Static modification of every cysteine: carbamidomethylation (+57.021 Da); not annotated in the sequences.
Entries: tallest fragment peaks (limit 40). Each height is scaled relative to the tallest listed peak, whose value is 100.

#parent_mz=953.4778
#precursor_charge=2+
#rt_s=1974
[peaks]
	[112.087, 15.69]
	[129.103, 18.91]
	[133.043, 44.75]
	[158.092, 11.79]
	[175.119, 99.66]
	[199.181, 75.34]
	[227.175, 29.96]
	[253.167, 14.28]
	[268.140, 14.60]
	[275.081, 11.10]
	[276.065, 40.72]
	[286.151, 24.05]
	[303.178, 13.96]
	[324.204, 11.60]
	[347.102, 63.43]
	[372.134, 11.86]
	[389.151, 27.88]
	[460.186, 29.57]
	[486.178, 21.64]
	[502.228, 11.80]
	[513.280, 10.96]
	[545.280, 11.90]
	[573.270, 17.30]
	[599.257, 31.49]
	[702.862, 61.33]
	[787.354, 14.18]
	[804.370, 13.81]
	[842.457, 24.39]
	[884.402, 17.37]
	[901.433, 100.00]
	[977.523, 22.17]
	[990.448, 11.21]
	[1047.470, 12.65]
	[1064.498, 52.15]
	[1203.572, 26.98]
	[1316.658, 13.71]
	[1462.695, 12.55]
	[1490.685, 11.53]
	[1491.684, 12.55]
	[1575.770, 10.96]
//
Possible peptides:
  ILCDALRYPNCNIQR (confidence 99%)
Elemental formula: C80H132N26O24S2
Residues whose order the peaks leave open: C3-D4, L6-R7, N10-N12
Peak labels: 901.43 [y7] | 175.12 [y1] | 199.18 [a2] | 347.10 [CDA internal] | 702.86 [y11^2+] | 1064.50 [y8] | 133.04 [imm. C(cam)] | 276.07 [CD internal] | 599.26 [PNCNI internal] | 227.18 [b2] | 460.19 [LCDA internal] | 389.15 [LCD internal] | 1203.57 [y9-17] | 842.46 [b7] | 286.15 [y2-17] | 486.18 [PNCN internal] | 884.40 [y7-17] | 573.27 [b5] | 112.09 [imm. R-17] | 787.35 [y6-17] | 303.18 [y2] | 804.37 [y6] | 1316.66 [y10-17] | 1047.47 [y8-17] | 1462.70 [a12] | 1491.68 [b12 13C] | 372.13 [PNC internal] | 502.23 [b4] | 158.09 [y1-17] | 1490.69 [b12] | 275.08 [NC internal] | 513.28 [y4-17]

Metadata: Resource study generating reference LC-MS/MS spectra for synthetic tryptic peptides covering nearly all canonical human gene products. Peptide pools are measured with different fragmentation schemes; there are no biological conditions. The sample: run type: standard. Fragmentation method: HCD. Origin: chemical peptide synthesis.